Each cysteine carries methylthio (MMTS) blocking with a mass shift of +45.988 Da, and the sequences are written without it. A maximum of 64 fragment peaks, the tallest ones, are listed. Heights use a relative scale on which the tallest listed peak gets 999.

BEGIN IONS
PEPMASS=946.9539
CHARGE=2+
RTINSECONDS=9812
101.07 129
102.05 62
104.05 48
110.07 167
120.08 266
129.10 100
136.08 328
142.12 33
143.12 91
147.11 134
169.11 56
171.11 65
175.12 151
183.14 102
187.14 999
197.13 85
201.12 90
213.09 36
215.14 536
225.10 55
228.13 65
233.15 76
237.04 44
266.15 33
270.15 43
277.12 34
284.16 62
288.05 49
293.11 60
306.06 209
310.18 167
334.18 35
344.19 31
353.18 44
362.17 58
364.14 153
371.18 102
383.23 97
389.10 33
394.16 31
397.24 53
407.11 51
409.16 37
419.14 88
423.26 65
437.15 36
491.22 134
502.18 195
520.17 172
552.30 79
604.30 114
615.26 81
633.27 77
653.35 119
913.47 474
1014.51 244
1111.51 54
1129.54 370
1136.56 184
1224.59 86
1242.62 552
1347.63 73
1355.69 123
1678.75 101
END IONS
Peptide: TICSSILDTPYTEIYK
Reliability: 0.99
Elemental formula: C84H133N17O28S2
Precursor error: -0.8 ppm
Share of listed intensity explained: 58%
Species: Gallus gallus
Precursor neutral mass: 1891.893 Da
Residues whose order the peaks leave open: T1-I2, P10-Y11, I14-Y15
Identified fragments: y1-H2O 129.10, imm Y 136.08, y1 147.11, a2 187.14, b2-H2O 197.13, int. SI 201.12, b2 215.14, int. CS 237.04, int. TPY 362.17, b3 364.14, int. YTE 394.16, y3 423.26, int. ICSS 437.15, int. PYTE 491.22, y4 552.30, int. PYTEI 604.30, b6-H2O 633.27, y5 653.35, y7 913.47, y8 1014.51, y9 1129.54, y10 1242.62, y11 1355.69

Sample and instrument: Organism of origin: Gallus gallus. Experimental condition: strain: specific-pathogen-free White Leghorn; material: spleen; time: 4 days post-infection. Enzyme used for proteolysis: trypsin. Spectra were acquired on Q Exactive.